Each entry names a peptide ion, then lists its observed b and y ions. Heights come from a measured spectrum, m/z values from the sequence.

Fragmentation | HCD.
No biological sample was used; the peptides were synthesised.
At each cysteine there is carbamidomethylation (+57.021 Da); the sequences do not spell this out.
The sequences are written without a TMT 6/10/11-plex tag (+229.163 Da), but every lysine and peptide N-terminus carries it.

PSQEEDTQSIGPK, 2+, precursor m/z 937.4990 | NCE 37
530.350 = 100 "y3"
473.328 = 64 "y2"
915.426 = 56 "b6"
1231.564 = 33 "b9"
1144.532 = 26 "b8"
376.276 = 23 "y1"
730.466 = 23 "y5"
959.572 = 23 "y7"
671.356 = 22 "b4"
542.314 = 17 "b3"
800.399 = 17 "b5"
1016.473 = 16 "b7"
414.255 = 15 "b2"
1344.648 = 15 "b10"
1401.670 = 14 "b11"
1074.599 = 7 "y8"
858.525 = 6 "y6"
1332.684 = 4 "y10"
1547.775 = 2 "y12"
327.223 = 1 "b1"
1460.743 = 1 "y11"

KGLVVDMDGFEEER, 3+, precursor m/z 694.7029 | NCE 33
535.852 = 100 "b6^2"
658.886 = 74 "b8^2"
428.805 = 68 "b4^2"
379.270 = 55 "b3^2"
766.337 = 55 "y6"
175.119 = 48 "y1"
304.162 = 40 "y2"
478.339 = 36 "b5^2"
687.397 = 35 "b9^2"
1012.404 = 24 "y8"
825.452 = 19 "b11^2"
760.931 = 16 "b10^2"
1127.431 = 16 "y9"
889.974 = 14 "b12^2"
433.204 = 13 "y3"
601.373 = 13 "b7^2"
881.364 = 11 "y7"
1226.499 = 11 "y10"
294.218 = 9 "b1^2"
954.495 = 9 "b13^2"
322.728 = 8 "b2^2"
856.602 = 5 "b4"
1325.568 = 5 "y11"
562.247 = 4 "y4"
587.428 = 4 "b1"
709.315 = 3 "y5"
757.534 = 3 "b3"
1070.697 = 3 "b6"
1495.673 = 2 "y13"

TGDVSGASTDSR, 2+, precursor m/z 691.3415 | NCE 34
262.151 = 100 "y2"
1120.532 = 42 "b10"
503.266 = 40 "b3"
879.417 = 26 "y9"
175.119 = 19 "y1"
746.388 = 11 "b6"
817.425 = 11 "b7"
602.335 = 9 "b4"
1051.465 = 9 "y11"
689.367 = 8 "b5"
331.218 = 6 "b1"
780.348 = 6 "y8"
904.457 = 6 "b8"
1207.564 = 6 "b11"
693.316 = 4 "y7"
388.239 = 3 "b2"
377.178 = 2 "y3"
994.444 = 2 "y10"
1005.505 = 2 "b9"
636.295 = 1 "y6"

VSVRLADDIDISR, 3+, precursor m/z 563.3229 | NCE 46
375.235 = 100 "y3"
175.119 = 87 "y1"
543.311 = 83 "b8^2"
416.271 = 50 "b2"
657.367 = 48 "b10^2"
485.798 = 36 "b7^2"
603.346 = 36 "y5"
329.239 = 25 "b1"
336.224 = 21 "b4^2"
515.339 = 21 "b3"
718.373 = 21 "y6"
262.151 = 18 "y2"
490.262 = 18 "y4"
904.437 = 12 "y8"
833.400 = 10 "y7"
428.284 = 6 "b6^2"
599.853 = 6 "b9^2"
1017.521 = 6 "y9"
1085.615 = 4 "b8"
392.766 = 2 "b5^2"
680.365 = 2 "y12^2"

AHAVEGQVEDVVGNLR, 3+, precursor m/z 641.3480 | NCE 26
461.751 = 100 "b7^2"
633.320 = 51 "b10^2"
901.474 = 51 "y8"
511.285 = 39 "b8^2"
558.336 = 35 "y5"
772.431 = 32 "y7"
459.267 = 31 "y4"
369.211 = 27 "b5^2"
1000.542 = 20 "y9"
575.806 = 19 "b9^2"
608.372 = 18 "b4"
657.404 = 15 "y6"
397.722 = 14 "b6^2"
304.690 = 13 "b4^2"
509.303 = 13 "b3"
682.854 = 13 "b11^2"
255.155 = 12 "b3^2"
737.414 = 11 "b5"
922.494 = 10 "b7"
794.436 = 9 "b6"
438.266 = 7 "b2"
1185.622 = 6 "y11"
732.388 = 4 "b12^2"
175.119 = 3 "y1"
219.637 = 3 "b2^2"
402.246 = 3 "y3"
1021.563 = 3 "b8"
1314.665 = 3 "y12"
288.203 = 2 "y2"
500.775 = 2 "y9^2"
1128.601 = 2 "y10"
760.899 = 1 "b13^2"

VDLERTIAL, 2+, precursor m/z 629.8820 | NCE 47
444.266 = 100 "b2"
557.350 = 42 "b3"
686.392 = 29 "b4"
329.239 = 24 "b1"
702.414 = 17 "y6"
815.499 = 17 "y7"
132.102 = 16 "y1"
421.750 = 15 "b5^2"
203.139 = 14 "y2"
287.190 = 9 "y5^2"
472.274 = 8 "b6^2"
930.525 = 4 "y8"
408.253 = 2 "y7^2"
528.816 = 2 "b7^2"
564.335 = 1 "b8^2"
943.541 = 1 "b6"

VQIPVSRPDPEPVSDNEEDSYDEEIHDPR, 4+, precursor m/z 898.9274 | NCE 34
272.172 = 100 "y2"
611.361 = 37 "b9^2"
724.409 = 18 "b11^2"
822.470 = 10 "b13^2"
175.119 = 8 "y1"
570.381 = 8 "b3"
923.499 = 7 "b15^2"
457.297 = 6 "b2"
1010.454 = 5 "y8"
1221.715 = 5 "b9"
329.239 = 4 "b1"
524.258 = 4 "y4"
865.986 = 4 "b14^2"
980.521 = 4 "b16^2"
1045.042 = 4 "b17^2"
505.321 = 3 "b7^2"
895.427 = 3 "y7"
1167.077 = 3 "b19^2"
766.384 = 1 "y6"
1109.563 = 1 "b18^2"
1260.549 = 1 "y10"
1375.576 = 1 "y11"

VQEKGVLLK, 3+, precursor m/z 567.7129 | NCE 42
376.276 = 100 "y1"
329.239 = 45 "b1"
489.360 = 44 "y2"
550.347 = 44 "b6^2"
602.444 = 37 "y3"
606.889 = 37 "b7^2"
686.950 = 34 "y8^2"
758.534 = 26 "y5"
663.431 = 24 "b8^2"
500.813 = 23 "b5^2"
457.297 = 21 "b2"
586.340 = 19 "b3"
472.302 = 16 "b4^2"
558.399 = 14 "y6^2"
701.512 = 8 "y4"
1099.688 = 7 "b6"
622.921 = 6 "y7^2"

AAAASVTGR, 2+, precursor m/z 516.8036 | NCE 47
175.119 = 100 "y1"
601.351 = 72 "b5"
514.319 = 64 "b4"
443.282 = 37 "b3"
372.244 = 30 "b2"
301.207 = 29 "b1"
661.363 = 15 "y7"
232.140 = 13 "y2"
590.326 = 12 "y6"
333.188 = 11 "y3"
432.257 = 10 "y4"
732.400 = 9 "y8"